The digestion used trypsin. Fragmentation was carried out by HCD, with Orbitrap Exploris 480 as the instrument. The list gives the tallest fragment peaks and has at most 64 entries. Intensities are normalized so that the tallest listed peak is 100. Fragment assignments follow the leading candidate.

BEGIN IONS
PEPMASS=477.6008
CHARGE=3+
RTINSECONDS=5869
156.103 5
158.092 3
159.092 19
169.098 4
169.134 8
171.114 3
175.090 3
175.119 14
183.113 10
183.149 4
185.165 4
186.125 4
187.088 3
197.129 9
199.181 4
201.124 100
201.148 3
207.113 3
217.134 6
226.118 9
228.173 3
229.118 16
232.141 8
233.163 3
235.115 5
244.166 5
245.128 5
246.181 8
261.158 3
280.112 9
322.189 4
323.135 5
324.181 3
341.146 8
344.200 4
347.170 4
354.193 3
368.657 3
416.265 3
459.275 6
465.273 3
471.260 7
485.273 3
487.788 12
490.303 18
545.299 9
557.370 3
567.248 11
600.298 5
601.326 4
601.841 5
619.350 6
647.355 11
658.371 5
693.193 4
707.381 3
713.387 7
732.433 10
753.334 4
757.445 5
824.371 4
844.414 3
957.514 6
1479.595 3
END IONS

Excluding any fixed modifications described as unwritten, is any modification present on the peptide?
Yes, the peptide has carbamidomethylation on K6.

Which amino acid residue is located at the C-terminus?
Lysine, symbol K.

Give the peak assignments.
[(197.129, "y3++"), (201.124, "a2"), (217.134, "internal PF-CO"), (228.173, "y2-H2O"), (229.118, "b2"), (245.128, "internal PF"), (246.181, "y2"), (344.200, "internal PFV"), (459.275, "y7++"), (471.260, "internal LDGK[+57.0215]"), (485.273, "internal GK[+57.0215]LE"), (487.788, "y8++"), (490.303, "y4"), (545.299, "y9++"), (601.326, "y5-H2O"), (601.841, "y10++"), (619.350, "y5"), (732.433, "y6")]

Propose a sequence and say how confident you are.
DLLDGK[+57.0215]LEPFVK
Conf.: 0.90

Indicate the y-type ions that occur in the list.
y2, y3, y4, y5, y6, y7, y8, y9 and y10.

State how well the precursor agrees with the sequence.
Calculated m/z: 477.6012; error: -0.8 ppm.